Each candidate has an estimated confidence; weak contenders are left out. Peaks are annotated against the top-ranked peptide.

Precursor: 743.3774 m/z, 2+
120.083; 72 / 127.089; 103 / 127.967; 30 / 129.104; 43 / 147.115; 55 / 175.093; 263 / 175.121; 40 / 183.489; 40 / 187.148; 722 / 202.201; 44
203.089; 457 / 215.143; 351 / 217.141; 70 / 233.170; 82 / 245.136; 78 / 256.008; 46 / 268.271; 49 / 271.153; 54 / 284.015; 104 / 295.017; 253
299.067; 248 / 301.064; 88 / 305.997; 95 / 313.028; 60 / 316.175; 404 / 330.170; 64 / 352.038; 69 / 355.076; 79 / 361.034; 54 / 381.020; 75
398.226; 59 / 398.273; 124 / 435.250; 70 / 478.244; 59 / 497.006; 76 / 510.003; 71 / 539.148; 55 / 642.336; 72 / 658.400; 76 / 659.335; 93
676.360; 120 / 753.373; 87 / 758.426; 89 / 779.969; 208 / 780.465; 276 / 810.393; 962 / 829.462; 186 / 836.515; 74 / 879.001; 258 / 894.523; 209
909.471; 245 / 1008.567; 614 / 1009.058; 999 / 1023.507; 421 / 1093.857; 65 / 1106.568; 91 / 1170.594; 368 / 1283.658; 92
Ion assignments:
mz,ion
120.083,Imm-F
129.104,y(1)-18
147.115,y(1)
175.093,a(2)
203.089,b(2)
316.175,b(3)
478.244,y(4)
642.336,y(11)^2
659.335,b(6)-17
676.360,b(6)
909.471,y(8)
1170.594,y(10)
1283.658,y(11)
Candidate peptides:
#1 AMLFNVGFKEAMK: fairly high, 90%
Modifications: none
Formula: C68H108N16O17S2
Monoisotopic mass: 1484.7520 Da
Mass error: -7.9 ppm
Intensity explained: 23%
Protein match: Beta-1,4-galactosyltransferase 6 (B4GALT6, Q9UBX8)
Residues: 205-217
Stretches of unproven order: A1-M2, F4-N5, G7-K9, E10-M12

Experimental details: Material from Homo sapiens was analysed. enzyme=trypsin. These are HCD spectra.